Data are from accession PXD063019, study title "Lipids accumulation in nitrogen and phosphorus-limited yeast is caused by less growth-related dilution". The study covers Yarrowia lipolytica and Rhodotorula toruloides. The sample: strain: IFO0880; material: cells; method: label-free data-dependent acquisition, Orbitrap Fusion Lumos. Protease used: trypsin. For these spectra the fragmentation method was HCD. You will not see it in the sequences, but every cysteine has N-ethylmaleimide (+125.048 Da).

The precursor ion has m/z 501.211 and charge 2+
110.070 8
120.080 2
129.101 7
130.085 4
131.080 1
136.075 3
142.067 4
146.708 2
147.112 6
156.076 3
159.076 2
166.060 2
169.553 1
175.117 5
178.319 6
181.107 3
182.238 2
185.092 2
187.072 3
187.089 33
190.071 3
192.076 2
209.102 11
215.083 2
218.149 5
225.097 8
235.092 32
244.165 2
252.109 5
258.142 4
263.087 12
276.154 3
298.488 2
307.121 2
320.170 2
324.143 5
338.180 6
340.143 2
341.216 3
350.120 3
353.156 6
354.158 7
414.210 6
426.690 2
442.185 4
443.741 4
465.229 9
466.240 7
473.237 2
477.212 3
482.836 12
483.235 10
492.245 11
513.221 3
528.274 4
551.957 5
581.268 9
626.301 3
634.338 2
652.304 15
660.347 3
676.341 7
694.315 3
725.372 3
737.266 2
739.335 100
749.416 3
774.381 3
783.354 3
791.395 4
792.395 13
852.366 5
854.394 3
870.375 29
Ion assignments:
175.117 → y1
338.180 → y2
466.240 → y3
581.268 → y4
652.304 → y5
739.335 → y6
870.375 → y7
263.087 → b2
350.120 → b3
320.170 → y2-H2O
852.366 → y7-H2O
426.690 → y7-H2O(2+)
235.092 → a2
131.080 → internal-SA-CO
159.076 → internal-SA
187.072 → internal-AD
136.075 → imm. Y
Possible sequences:
* MMSADQYR [99%]
Modified residues: none | Intensity explained: 45% | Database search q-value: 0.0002